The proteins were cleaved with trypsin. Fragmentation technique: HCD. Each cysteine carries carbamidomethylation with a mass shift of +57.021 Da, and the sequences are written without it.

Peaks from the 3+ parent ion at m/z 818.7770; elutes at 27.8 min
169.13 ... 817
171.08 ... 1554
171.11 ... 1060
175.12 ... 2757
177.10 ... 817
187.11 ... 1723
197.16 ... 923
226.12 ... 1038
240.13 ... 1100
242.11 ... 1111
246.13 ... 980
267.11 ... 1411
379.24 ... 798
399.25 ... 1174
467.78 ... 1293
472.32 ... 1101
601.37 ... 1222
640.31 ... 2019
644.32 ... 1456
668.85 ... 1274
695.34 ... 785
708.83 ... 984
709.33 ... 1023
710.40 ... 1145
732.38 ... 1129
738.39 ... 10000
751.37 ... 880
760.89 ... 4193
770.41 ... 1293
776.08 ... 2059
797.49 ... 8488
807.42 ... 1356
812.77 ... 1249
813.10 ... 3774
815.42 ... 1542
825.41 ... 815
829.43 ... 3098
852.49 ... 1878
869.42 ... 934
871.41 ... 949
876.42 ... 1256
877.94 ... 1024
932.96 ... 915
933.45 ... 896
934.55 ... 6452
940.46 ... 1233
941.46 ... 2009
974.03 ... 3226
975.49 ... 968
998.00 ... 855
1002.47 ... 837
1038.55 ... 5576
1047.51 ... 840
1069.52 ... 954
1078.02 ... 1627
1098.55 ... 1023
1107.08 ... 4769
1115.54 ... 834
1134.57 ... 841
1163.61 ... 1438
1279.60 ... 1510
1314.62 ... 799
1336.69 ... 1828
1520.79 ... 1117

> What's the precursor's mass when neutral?
2453.309 Da, the result of (m/z minus 1.00728) times 3.

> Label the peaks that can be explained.
- y(1), 175.12
- HE internal, 267.11
- b(3), 379.24
- y(7) 2+, 399.25
- y(8) 2+, 467.78
- y(4), 472.32
- y(5), 601.37
- y(19) 3+, 738.39
- b(6), 751.37
- b(13) 2+, 760.89
- y(20) 3+, 776.08
- y(7), 797.49
- precursor-H2O 3+, 812.77
- precursor-NH3 3+, 813.10
- b(14) 2+, 829.43
- y(15) 2+, 852.49
- y(8), 934.55
- y(17) 2+, 974.03
- y(18) 2+, 1038.55
- y(19)-NH3 2+, 1098.55
- y(19) 2+, 1107.08
- y(20) 2+, 1163.61
- b(13), 1520.79

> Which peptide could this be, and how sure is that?
KIHENEKRLEAGDHPVELLAR
Confidence: 99%
Other candidates: -